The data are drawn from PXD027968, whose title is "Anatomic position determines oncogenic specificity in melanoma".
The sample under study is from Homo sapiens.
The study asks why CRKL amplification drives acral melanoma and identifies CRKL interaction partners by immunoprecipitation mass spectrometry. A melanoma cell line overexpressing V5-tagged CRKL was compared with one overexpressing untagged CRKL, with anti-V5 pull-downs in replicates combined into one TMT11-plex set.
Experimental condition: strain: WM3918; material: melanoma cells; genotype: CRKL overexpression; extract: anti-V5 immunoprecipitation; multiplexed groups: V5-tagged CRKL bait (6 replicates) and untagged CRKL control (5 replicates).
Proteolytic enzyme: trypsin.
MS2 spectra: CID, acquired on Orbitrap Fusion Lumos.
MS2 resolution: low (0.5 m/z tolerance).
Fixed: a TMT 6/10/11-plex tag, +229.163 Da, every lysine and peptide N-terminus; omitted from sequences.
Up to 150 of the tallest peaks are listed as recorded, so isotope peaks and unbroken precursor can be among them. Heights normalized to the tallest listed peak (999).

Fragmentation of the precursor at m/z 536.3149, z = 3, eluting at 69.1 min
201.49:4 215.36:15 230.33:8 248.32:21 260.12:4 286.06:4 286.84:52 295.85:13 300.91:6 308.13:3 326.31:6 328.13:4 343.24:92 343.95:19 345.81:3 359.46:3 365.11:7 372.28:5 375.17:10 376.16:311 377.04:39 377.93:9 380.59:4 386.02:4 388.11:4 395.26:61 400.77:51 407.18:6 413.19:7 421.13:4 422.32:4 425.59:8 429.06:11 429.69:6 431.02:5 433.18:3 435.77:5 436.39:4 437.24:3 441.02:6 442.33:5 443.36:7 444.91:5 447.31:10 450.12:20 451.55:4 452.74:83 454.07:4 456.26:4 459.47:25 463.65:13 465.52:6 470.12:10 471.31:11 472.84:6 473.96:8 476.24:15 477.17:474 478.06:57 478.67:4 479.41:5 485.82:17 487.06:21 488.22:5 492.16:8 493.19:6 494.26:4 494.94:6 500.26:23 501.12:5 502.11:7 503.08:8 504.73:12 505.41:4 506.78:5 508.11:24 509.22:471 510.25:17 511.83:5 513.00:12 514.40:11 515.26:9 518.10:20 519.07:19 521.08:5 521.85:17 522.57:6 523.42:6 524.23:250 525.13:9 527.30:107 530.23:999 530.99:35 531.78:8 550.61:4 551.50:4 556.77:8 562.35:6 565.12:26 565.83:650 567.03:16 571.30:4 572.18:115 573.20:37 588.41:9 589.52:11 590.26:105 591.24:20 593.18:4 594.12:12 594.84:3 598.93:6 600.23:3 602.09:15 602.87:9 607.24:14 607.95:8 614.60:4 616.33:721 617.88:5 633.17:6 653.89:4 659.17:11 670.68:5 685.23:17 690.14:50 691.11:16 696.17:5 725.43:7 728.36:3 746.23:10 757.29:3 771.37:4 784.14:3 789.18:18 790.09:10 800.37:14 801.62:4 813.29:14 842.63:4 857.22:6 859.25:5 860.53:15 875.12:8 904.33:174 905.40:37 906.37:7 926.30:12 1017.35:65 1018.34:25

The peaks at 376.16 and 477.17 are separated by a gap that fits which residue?
The gap equals 101.01 and corresponds to threonine (T), which has a residue mass of 101.05.

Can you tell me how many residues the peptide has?
10 amino acid residues.

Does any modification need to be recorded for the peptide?
The answer is no.

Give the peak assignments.
- 376.16: y1 +K
- 477.17: y2 +T
- 590.26: y3 +L
- 524.23: y7++
- 690.14: b4
- 395.26: b5++ +V
- 904.33: b6 +D
- 452.74: b6++
- 1017.35: b7 +L
- 509.22: b7++
- 565.83: b8++ +L
- 616.33: b9++ +T
- 572.18: y3-H2O
- 343.24: y4-H2O++
- 400.77: y5-H2O++
- 450.12: y6-H2O++
- 500.26: b7-H2O++
- 530.23: precursor-H2O+++
- 377.04: y1 13C
- 478.06: y2 13C
- 573.20: y3-H2O 13C
- 591.24: y3 13C
- 691.11: b4 13C
- 905.40: b6 13C
- 1018.34: b7 13C

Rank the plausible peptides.
ETTEVDLLTK (confidence 0.99)

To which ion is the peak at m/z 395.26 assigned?
m/z 395.26 is identified as b5++, representing the first 5 residues (ETTEV), charge 2+.

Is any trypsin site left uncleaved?
No missed cleavages.